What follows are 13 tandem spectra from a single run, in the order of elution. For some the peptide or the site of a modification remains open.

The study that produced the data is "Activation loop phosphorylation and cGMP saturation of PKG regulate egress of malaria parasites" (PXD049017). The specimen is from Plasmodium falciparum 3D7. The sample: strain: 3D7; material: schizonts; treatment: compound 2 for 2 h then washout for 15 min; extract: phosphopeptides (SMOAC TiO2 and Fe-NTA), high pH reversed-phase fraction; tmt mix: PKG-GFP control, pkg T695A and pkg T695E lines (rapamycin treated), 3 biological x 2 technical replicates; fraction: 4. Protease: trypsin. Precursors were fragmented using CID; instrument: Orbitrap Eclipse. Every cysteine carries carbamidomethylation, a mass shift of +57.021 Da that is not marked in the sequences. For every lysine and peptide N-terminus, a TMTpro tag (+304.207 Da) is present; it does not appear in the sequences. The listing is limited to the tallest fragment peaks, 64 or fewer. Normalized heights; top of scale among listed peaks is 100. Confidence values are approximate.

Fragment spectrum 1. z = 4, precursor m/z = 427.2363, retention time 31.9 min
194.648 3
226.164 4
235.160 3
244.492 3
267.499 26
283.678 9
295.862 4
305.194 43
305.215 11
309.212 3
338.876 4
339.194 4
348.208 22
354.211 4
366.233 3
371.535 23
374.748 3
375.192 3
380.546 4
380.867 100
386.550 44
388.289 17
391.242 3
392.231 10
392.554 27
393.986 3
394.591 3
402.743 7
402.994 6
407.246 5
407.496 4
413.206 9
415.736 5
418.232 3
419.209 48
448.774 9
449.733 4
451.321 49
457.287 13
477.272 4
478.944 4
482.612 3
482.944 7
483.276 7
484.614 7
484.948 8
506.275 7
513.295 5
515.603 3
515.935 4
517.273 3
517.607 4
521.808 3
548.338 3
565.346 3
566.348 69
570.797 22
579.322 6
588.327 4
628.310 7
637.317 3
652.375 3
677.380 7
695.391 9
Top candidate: RRNS[+79.9663]LEDK
Probability correct: 98%
Modifications: phosphorylation on S4
Backbone bonds with an ion: 6 of 7
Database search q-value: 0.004
Interpreted peaks: y1 451.321 | y1++ 226.164 | y2 566.348 | y2++ 283.678 | y3 695.391 | b2++ 309.212 | b3++ 366.233 | b3+++ 244.492 | b4++ 449.733 | b5++ 506.275 | b6++ 570.797 | b6+++ 380.867 | b7++ 628.310 | b7+++ 419.209 | y2-H2O 548.338 | y3-H2O 677.380 | y3-H2O++ 339.194 | b5-H3PO4++ 457.287 | b6-H3PO4++ 521.808 | b7-H3PO4++ 579.322 | precursor-H3PO4++++ 402.743 | whole tag 305.215 | precursor-H3PO4++++ isotope 402.994

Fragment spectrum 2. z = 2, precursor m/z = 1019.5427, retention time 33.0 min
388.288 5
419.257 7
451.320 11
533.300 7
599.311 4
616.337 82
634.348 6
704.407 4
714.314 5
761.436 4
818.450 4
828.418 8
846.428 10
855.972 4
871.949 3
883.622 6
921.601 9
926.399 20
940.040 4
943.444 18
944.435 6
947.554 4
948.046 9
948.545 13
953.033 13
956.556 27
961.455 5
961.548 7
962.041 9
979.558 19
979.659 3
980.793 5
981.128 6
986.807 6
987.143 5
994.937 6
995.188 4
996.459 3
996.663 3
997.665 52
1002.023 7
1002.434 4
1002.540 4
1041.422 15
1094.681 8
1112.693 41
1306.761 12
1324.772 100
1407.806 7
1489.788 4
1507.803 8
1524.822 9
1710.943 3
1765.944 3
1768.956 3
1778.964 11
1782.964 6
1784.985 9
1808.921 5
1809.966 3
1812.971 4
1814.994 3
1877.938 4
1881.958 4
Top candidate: NNT[+79.9663]PDDNKK
Probability correct: 99%
Modifications: phosphorylation on T3
Backbone bonds with an ion: 7 of 8
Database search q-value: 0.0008
Interpreted peaks: y1 451.320 | y2 883.622 | y3 997.665 | y4 1112.693 | y6 1324.772 | b1 419.257 | b2 533.300 | b3 714.314 | b5 926.399 | b6 1041.422 | y3-H2O 979.659 | y4-H2O 1094.681 | y6-H2O 1306.761 | y7-H3PO4 1407.806 | y7-H3PO4++ 704.407 | y8-H3PO4++ 761.436 | b3-H3PO4 616.337 | b5-H3PO4 828.418 | b6-H3PO4 943.444 | b8-H3PO4 1489.788

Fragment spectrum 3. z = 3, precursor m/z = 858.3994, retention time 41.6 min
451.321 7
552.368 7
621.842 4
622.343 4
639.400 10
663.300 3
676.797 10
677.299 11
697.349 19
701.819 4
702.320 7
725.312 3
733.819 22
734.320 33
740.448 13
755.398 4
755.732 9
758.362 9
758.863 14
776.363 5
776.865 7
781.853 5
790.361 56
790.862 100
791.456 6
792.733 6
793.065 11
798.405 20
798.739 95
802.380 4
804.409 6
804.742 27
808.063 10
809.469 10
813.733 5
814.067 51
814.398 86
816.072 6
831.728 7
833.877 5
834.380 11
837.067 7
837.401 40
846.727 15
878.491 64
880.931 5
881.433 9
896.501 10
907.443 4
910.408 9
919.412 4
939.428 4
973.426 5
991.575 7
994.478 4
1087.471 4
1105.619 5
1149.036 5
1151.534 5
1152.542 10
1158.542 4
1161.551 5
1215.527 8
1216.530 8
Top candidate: YNDM[+15.9949]ENQHNLSS[+79.9663]TSTK
Probability correct: 95%
Modifications: oxidation on M4 and phosphorylation on S12
Backbone bonds with an ion: 12 of 15
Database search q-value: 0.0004
Interpreted peaks: y1 451.321 | y2 552.368 | y3 639.400 | y4 740.448 | y5 907.443 | y6 994.478 | b3 697.349 | b5 973.426 | b6 1087.471 | b7 1215.527 | b8++ 676.797 | b9++ 733.819 | b10++ 790.361 | b11++ 833.877 | y5-H3PO4 809.469 | y6-H3PO4 896.501 | b7-CH4SO 1151.534 | b9-NH3++ 725.312 | b10-NH3++ 781.853 | precursor-CH4SO+++ 837.067 | b8++ isotope 677.299 | b9++ isotope 734.320 | b10++ isotope 790.862 | b7 isotope 1216.530

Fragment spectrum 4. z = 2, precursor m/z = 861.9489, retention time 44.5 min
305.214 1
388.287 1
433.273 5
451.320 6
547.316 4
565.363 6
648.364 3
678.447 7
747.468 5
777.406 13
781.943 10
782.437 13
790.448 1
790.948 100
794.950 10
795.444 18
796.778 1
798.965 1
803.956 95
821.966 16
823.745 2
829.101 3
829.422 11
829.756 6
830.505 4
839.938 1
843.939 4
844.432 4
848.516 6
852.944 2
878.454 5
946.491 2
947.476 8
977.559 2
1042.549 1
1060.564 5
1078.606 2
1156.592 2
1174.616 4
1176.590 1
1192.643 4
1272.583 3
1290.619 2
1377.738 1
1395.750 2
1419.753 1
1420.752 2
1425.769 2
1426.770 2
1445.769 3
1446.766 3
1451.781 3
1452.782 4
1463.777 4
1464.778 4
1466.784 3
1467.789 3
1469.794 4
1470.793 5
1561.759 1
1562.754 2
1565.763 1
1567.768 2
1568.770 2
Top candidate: QNTETS[+79.9663]LNK
Probability correct: 99%
Modifications: phosphorylation on S6
Backbone bonds with an ion: 8 of 8
Interpreted peaks: y1 451.320 | y2 565.363 | y3 678.447 | y5 946.491 | y7 1176.590 | y8 1290.619 | b1 433.273 | b2 547.316 | b3 648.364 | b4 777.406 | b5 878.454 | b8 1272.583 | y4-H3PO4 747.468 | y5-H3PO4 848.516 | y6-H3PO4 977.559 | y7-H3PO4 1078.606 | y8-H3PO4 1192.643 | b6-H3PO4 947.476 | b7-H3PO4 1060.564 | precursor-H2O++ 852.944 | whole tag 305.214

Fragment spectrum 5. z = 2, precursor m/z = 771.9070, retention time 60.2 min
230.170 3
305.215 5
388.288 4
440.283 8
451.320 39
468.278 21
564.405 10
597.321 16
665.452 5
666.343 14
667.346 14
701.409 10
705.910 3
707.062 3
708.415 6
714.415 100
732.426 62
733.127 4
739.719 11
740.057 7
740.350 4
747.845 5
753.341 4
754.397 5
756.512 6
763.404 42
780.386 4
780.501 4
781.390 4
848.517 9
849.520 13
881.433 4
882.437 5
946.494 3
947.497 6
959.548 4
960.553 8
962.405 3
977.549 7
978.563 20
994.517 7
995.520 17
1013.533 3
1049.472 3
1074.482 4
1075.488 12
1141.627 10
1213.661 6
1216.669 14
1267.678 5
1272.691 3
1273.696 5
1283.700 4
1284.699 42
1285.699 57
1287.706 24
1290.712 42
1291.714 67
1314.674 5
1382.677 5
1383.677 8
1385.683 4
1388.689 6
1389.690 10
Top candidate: YES[+79.9663]NTLK
Probability correct: 99%
Modifications: phosphorylation on S3
Backbone bonds with an ion: 5 of 6
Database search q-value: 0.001
Interpreted peaks: y1 451.320 | y2 564.405 | y3 665.452 | y5 946.494 | b1 468.278 | b2 597.321 | y5-H3PO4 848.517 | b3-H3PO4 666.343 | b4-H3PO4 780.386 | b5-H3PO4 881.433 | b6-H3PO4 994.517 | b6-H2O 1074.482 | a1 440.283 | whole tag 305.215

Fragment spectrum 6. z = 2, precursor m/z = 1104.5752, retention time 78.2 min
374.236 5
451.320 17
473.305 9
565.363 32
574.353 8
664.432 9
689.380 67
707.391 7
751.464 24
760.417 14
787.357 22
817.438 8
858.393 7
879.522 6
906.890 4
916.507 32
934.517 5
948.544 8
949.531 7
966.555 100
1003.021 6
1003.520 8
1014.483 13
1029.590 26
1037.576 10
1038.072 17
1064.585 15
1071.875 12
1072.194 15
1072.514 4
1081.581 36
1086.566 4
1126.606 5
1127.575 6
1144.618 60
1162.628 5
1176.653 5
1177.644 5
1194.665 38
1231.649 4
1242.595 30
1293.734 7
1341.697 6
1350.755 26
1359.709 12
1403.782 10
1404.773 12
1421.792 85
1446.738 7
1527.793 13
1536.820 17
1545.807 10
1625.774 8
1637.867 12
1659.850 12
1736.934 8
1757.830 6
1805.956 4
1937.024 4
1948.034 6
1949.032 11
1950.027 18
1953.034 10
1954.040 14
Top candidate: S[+79.9663]VTDAGVIDSQSVNK
Probability correct: 99%
Modifications: phosphorylation on S1
Backbone bonds with an ion: 14 of 14
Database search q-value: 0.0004
Interpreted peaks: y1 451.320 | y2 565.363 | y3 664.432 | y4 751.464 | y5 879.522 | y6 966.555 | y7 1081.581 | y8 1194.665 | y9 1293.734 | y10 1350.755 | y11 1421.792 | y12 1536.820 | y13 1637.867 | y14 1736.934 | b4 787.357 | b5 858.393 | b7 1014.483 | b8 1127.575 | b9 1242.595 | b14 1757.830 | y6-H2O 948.544 | y6-NH3 949.531 | y8-H2O 1176.653 | y8-NH3 1177.644 | y11-H2O 1403.782 | y11-NH3 1404.773 | b2-H3PO4 473.305 | b3-H3PO4 574.353 | b4-H3PO4 689.380 | b5-H3PO4 760.417 | b6-H3PO4 817.438 | b7-H3PO4 916.507 | b8-H3PO4 1029.590 | b9-H3PO4 1144.618 | b10-H3PO4 1231.649 | b11-H3PO4 1359.709 | b12-H3PO4 1446.738 | b13-H3PO4 1545.807 | b13-H2O 1625.774 | b14-H3PO4 1659.850

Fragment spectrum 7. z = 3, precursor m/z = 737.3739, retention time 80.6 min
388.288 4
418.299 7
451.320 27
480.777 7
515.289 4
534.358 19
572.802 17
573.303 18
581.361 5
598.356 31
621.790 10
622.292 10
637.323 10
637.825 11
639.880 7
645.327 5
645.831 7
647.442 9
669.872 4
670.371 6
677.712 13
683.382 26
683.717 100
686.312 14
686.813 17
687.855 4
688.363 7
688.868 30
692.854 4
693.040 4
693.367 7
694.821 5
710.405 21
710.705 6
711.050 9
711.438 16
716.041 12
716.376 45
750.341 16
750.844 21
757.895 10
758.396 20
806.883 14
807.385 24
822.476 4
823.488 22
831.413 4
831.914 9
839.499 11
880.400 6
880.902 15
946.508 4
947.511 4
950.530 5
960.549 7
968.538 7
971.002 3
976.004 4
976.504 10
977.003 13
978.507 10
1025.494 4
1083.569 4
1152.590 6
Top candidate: IYELHS[+79.9663]DEQLM[+15.9949]K
Probability correct: 99%
Modifications: phosphorylation on S6 and oxidation on M11
Backbone bonds with an ion: 11 of 11
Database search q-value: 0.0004
Interpreted peaks: y1 451.320 | y2 598.356 | y3 711.438 | y4 839.499 | y5 968.538 | y6 1083.569 | b1 418.299 | b2 581.361 | b3 710.405 | b4 823.488 | b5 960.549 | b5++ 480.777 | b7++ 621.790 | b8++ 686.312 | b9++ 750.341 | b10++ 806.883 | b11++ 880.400 | y2-CH4SO 534.358 | y3-CH4SO 647.442 | y4-NH3 822.476 | y5-H2O 950.530 | y7-H3PO4 1152.590 | y8-H3PO4++ 645.327 | b6-H3PO4++ 515.289 | b7-H3PO4++ 572.802 | b8-H3PO4++ 637.323 | b10-H3PO4++ 757.895 | b11-H3PO4++ 831.413 | precursor-CH4SO+++ 716.041 | b7-H3PO4++ isotope 573.303 | b7++ isotope 622.292 | b8-H3PO4++ isotope 637.825 | y8-H3PO4++ isotope 645.831 | b8++ isotope 686.813 | b9++ isotope 750.844 | b10++ isotope 807.385

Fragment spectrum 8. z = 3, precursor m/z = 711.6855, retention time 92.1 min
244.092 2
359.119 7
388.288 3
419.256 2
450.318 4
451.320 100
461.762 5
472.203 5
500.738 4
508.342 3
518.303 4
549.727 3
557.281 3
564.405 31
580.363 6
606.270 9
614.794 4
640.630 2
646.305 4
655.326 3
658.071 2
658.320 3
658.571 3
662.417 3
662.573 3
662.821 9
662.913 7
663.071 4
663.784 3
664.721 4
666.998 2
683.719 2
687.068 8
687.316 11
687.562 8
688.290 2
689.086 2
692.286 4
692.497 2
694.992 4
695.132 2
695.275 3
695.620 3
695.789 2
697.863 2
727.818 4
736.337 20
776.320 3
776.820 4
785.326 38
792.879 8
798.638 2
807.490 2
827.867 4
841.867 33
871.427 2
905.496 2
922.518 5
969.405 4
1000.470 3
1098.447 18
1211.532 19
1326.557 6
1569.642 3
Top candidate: NYGS[+79.9663]YEIDQDIK
Probability correct: 99%
Modifications: phosphorylation on S4
Backbone bonds with an ion: 7 of 11
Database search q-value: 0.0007
Interpreted peaks: y1 451.320 | y2 564.405 | y4 807.490 | y5 922.518 | y5++ 461.762 | y6++ 518.303 | b1 419.256 | b5 969.405 | b6 1098.447 | b7 1211.532 | b8 1326.557 | b10 1569.642 | y5-NH3 905.496 | b5-H3PO4 871.427 | b6-H3PO4 1000.470 | int DQ 244.092 | int DQD 359.119 | int IDQD 472.203

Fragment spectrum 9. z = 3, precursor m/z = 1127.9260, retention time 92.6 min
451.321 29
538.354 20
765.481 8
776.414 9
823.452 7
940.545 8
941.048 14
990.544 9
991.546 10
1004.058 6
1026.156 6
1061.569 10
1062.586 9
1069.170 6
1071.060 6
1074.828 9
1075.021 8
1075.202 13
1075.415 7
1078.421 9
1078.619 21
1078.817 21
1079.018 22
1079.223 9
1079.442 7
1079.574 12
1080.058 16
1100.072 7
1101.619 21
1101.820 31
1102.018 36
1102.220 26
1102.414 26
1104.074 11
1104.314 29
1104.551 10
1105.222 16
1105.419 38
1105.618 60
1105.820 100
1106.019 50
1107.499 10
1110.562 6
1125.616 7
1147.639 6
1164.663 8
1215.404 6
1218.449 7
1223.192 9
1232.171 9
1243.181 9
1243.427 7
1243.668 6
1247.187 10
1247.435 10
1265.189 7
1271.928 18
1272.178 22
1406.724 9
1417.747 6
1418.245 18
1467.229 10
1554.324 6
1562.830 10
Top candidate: ENEVTLVSNDVKS[+79.9663]DQLVQEDK
Probability correct: 45%
Lower-ranked matches: ENEVTLVS[+79.9663]NDVKSDQLVQEDK - 35%; ENEVT[+79.9663]LVSNDVKSDQLVQEDK - 10%
Interpreted peaks, taking the likeliest candidate: y1 451.321 | y4 823.452 | y19++ 1417.747 | b4 776.414 | b6 990.544 | y15-H3PO4++ 1147.639 | b6 isotope 991.546 | y19++ isotope 1418.245

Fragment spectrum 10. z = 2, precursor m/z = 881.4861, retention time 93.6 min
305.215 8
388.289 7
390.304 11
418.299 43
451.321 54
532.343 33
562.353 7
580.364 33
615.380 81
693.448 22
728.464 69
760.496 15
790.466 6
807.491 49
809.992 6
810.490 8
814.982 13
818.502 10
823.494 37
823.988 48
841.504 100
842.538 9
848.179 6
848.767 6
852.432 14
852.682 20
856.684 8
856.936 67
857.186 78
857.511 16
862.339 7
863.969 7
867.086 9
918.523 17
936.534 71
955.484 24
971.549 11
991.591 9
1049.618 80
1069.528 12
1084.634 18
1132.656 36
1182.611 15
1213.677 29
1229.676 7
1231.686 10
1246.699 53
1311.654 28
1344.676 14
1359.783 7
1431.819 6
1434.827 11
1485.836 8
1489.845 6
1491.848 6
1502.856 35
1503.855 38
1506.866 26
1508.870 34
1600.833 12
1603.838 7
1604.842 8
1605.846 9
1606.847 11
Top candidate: INT[+79.9663]IENLEK
Probability correct: 99%
Modifications: phosphorylation on T3
Backbone bonds with an ion: 8 of 8
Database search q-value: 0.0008
Interpreted peaks: y1 451.321 | y2 580.364 | y3 693.448 | y4 807.491 | y5 936.534 | y6 1049.618 | y8 1344.676 | b1 418.299 | b2 532.343 | b5 955.484 | b6 1069.528 | b7 1182.611 | b8 1311.654 | y2-H2O 562.353 | y4-NH3 790.466 | y5-H2O 918.523 | y7-H3PO4 1132.656 | y8-H3PO4 1246.699 | b3-H3PO4 615.380 | b4-H3PO4 728.464 | b5-H3PO4 857.511 | b6-H3PO4 971.549 | b7-H3PO4 1084.634 | b8-H3PO4 1213.677 | a1 390.304 | whole tag 305.215

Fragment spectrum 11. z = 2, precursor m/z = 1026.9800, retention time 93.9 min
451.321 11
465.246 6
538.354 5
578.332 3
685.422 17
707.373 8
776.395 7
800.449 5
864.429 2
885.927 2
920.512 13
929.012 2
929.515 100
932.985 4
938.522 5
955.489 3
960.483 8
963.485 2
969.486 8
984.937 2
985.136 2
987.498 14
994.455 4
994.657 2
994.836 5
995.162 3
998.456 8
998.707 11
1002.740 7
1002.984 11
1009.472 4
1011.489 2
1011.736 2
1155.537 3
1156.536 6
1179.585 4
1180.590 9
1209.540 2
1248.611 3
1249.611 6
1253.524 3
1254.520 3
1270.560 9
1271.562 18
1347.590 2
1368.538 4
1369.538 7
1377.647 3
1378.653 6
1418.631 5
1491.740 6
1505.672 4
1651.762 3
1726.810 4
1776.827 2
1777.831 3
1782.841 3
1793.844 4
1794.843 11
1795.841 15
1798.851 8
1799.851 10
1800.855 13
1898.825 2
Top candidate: CIES[+79.9663]SYEDFSK
Probability correct: 95%
Modifications: phosphorylation on S4
Backbone bonds with an ion: 8 of 10
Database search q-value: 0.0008
Interpreted peaks: y1 451.321 | y2 538.354 | y3 685.422 | y4 800.449 | y7 1179.585 | b1 465.246 | b2 578.332 | b3 707.373 | b8 1368.538 | y8-H3PO4 1248.611 | y9-H3PO4 1377.647 | b4-H3PO4 776.395 | b7-H3PO4 1155.537 | b8-H3PO4 1270.560

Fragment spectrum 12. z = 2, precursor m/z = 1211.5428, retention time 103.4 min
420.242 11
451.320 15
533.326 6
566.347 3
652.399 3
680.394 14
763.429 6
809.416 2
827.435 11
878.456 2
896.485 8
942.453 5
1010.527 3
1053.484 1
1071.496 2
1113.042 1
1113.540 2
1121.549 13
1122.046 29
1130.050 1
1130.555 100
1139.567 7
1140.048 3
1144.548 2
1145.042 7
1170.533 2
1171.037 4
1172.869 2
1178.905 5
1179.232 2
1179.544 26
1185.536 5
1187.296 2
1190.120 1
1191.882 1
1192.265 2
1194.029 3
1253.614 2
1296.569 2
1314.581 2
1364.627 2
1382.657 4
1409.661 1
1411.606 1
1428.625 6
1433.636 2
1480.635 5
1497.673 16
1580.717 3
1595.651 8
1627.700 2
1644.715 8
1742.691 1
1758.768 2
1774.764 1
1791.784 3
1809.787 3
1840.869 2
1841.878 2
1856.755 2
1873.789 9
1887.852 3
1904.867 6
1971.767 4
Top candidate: DLFFS[+79.9663]NENEDM[+15.9949]NDK
Probability correct: 99%
Modifications: phosphorylation on S5 and oxidation on M11
Backbone bonds with an ion: 12 of 13
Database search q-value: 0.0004
Interpreted peaks: y1 451.320 | y2 566.347 | y5 942.453 | y6 1071.496 | y7 1185.536 | y8 1314.581 | y9 1428.625 | b1 420.242 | b2 533.326 | b3 680.394 | b9 1480.635 | b10 1595.651 | b11 1742.691 | b13 1971.767 | y4-CH4SO 763.429 | y4-H2O 809.416 | y5-CH4SO 878.456 | y6-H2O 1053.484 | y8-H2O 1296.569 | y9-CH4SO 1364.627 | y9-NH3 1411.606 | y12-H3PO4 1791.784 | y13-H3PO4 1904.867 | b5-H3PO4 896.485 | b6-H3PO4 1010.527 | b7-H3PO4 1139.567 | b8-H3PO4 1253.614 | b9-H3PO4 1382.657 | b10-H3PO4 1497.673 | b11-H3PO4 1644.715 | b12-H3PO4 1758.768 | b13-H3PO4 1873.789 | a3 652.399 | precursor-CH4SO++ 1179.544

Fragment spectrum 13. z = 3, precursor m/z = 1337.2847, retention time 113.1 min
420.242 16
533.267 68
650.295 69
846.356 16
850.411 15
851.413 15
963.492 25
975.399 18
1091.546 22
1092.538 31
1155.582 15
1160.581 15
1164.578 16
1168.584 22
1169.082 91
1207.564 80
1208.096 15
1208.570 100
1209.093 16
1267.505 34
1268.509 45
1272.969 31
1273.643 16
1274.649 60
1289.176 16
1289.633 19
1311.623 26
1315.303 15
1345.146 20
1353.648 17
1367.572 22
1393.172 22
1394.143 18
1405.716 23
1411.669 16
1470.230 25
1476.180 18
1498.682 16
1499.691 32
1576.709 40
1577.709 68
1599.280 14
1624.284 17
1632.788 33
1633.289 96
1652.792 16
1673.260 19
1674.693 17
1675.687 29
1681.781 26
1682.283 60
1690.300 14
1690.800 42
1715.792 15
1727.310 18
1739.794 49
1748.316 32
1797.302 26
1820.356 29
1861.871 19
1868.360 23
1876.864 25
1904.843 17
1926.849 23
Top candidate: DDDSLLEDQYSFGNKPIVYEEES[+79.9663]DAGETR
Probability correct: 99%
Modifications: phosphorylation on S23
Backbone bonds with an ion: 11 of 28
Interpreted peaks: y5 533.267 | y14 1674.693 | b1 420.242 | b3 650.295 | b5 850.411 | b6 963.492 | b7 1092.538 | b8 1207.564 | b10 1498.682 | b15++ 1168.584 | b17++ 1273.643 | b23++ 1681.781 | y8-H3PO4 846.356 | y9-H3PO4 975.399 | y11-H3PO4 1267.505 | y14-H3PO4 1576.709 | b16-H2O++ 1208.096 | b23-H3PO4++ 1632.788 | b23-NH3++ 1673.260 | b24-H3PO4++ 1690.300 | b5 isotope 851.413 | b8 isotope 1208.570 | y11-H3PO4 isotope 1268.509 | y14-H3PO4 isotope 1577.709 | b23-H3PO4++ isotope 1633.289 | y14 isotope 1675.687 | b23++ isotope 1682.283 | b24-H3PO4++ isotope 1690.800